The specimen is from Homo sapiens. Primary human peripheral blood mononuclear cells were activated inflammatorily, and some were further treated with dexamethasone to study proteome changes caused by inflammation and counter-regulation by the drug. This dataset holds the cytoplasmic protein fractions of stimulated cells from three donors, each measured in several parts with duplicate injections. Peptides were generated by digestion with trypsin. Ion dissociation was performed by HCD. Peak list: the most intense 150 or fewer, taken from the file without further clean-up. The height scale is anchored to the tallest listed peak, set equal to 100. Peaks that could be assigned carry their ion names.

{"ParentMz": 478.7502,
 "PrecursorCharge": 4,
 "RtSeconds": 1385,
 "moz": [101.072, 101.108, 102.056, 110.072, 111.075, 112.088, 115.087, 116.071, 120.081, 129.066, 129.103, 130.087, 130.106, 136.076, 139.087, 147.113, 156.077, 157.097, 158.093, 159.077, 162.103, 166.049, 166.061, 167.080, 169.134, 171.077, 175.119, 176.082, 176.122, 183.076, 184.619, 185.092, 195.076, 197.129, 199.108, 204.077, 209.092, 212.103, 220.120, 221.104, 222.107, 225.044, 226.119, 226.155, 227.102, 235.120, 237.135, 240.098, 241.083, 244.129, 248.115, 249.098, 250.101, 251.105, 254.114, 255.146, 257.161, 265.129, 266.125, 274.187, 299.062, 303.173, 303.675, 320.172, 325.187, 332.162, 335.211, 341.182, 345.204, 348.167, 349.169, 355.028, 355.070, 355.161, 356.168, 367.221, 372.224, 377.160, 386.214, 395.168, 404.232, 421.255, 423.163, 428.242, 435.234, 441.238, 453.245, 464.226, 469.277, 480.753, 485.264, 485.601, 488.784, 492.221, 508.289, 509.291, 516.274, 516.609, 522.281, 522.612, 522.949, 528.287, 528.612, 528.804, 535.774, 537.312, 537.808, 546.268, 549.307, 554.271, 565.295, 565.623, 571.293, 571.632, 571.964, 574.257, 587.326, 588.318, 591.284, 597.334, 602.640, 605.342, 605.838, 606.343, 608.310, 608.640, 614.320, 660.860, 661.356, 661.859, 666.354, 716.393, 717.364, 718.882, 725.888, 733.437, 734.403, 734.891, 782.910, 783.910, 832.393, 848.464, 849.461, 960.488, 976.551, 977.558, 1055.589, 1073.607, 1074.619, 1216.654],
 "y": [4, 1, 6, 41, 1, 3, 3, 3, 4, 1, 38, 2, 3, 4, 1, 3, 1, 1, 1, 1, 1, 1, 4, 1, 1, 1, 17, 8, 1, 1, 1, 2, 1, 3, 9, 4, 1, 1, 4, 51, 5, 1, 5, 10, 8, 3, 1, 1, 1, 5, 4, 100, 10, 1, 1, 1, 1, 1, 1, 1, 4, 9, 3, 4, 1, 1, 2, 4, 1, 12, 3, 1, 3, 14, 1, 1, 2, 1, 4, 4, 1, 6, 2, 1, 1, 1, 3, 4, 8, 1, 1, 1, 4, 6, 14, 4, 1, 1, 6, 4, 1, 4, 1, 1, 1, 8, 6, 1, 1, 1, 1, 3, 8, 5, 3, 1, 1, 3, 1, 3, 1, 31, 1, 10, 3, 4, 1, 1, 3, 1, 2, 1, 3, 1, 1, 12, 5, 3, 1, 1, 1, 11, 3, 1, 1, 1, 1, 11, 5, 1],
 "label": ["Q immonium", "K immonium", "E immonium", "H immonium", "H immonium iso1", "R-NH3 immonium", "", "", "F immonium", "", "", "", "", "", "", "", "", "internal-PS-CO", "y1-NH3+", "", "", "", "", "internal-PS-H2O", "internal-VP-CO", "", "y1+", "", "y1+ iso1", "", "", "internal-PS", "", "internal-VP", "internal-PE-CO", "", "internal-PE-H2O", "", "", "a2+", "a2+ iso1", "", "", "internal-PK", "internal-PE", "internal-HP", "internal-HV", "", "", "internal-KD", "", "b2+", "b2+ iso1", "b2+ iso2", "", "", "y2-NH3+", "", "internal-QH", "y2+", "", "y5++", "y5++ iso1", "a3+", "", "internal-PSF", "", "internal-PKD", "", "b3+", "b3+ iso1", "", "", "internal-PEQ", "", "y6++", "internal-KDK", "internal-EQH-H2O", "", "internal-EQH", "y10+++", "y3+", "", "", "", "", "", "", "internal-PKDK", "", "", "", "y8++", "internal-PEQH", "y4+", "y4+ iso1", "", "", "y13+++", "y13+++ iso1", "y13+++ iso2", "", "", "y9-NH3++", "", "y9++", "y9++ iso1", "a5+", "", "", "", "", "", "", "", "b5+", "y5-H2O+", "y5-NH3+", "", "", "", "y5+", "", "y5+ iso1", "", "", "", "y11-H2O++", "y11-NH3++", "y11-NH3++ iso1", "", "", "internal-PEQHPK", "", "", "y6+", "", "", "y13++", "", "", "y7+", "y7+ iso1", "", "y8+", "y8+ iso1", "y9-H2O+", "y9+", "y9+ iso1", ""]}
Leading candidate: [-17.0265]-QHVPEQHPKDKPSFVR
Chance of being right: 99%
Lower-ranked matches: none found
Modified residues: cyclisation to pyroglutamate on the N-terminus
Molecular formula: C86H130N26O24
Theoretical neutral mass: 1910.9751 Da
Matched intensity: 73%
Cleavages seen: 13 of 15
From protein: Protein unc-45 homolog A (UNC45A, Q9H3U1)
Location: 618-633
Taxon: Homo sapiens